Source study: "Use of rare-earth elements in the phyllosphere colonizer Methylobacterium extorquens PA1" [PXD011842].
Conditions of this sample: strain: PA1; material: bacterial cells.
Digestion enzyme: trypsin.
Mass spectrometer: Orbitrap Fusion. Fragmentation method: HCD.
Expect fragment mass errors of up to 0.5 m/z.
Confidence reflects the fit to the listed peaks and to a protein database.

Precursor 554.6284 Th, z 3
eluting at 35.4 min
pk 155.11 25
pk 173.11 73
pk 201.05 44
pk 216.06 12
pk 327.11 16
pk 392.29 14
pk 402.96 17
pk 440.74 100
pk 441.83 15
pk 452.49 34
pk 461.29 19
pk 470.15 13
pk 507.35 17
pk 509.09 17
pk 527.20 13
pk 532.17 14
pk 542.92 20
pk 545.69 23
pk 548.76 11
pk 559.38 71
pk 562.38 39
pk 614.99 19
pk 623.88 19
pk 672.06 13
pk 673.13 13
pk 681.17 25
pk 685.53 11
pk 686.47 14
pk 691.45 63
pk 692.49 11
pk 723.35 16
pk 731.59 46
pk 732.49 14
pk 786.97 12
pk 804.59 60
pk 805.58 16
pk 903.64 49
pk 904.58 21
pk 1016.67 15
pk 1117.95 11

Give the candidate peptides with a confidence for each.
AETNETIVLETTKGR - 99%

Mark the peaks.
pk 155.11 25 none
pk 173.11 73 a2
pk 201.05 44 b2
pk 216.06 12 none
pk 327.11 16 none
pk 392.29 14 none
pk 402.96 17 y7^2+
pk 440.74 100 none
pk 441.83 15 none
pk 452.49 34 y8^2+
pk 461.29 19 y4
pk 470.15 13 none
pk 507.35 17 none
pk 509.09 17 y9^2+
pk 527.20 13 b5-18
pk 532.17 14 none
pk 542.92 20 none
pk 545.69 23 none
pk 548.76 11 p-18^3+
pk 559.38 71 y10^2+
pk 562.38 39 y5
pk 614.99 19 y11-18^2+
pk 623.88 19 y11^2+
pk 672.06 13 y12-18^2+
pk 673.13 13 none
pk 681.17 25 y12^2+
pk 685.53 11 none
pk 686.47 14 none
pk 691.45 63 y6
pk 692.49 11 y6 iso1
pk 723.35 16 none
pk 731.59 46 y13^2+
pk 732.49 14 none
pk 786.97 12 y14-18^2+
pk 804.59 60 y7
pk 805.58 16 y7 iso1
pk 903.64 49 y8
pk 904.58 21 y8 iso1
pk 1016.67 15 y9
pk 1117.95 11 y10

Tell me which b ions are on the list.
b2.

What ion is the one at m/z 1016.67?
m/z 1016.67 = y9; the last 9 residues (IVLETTKGR), charge 1+.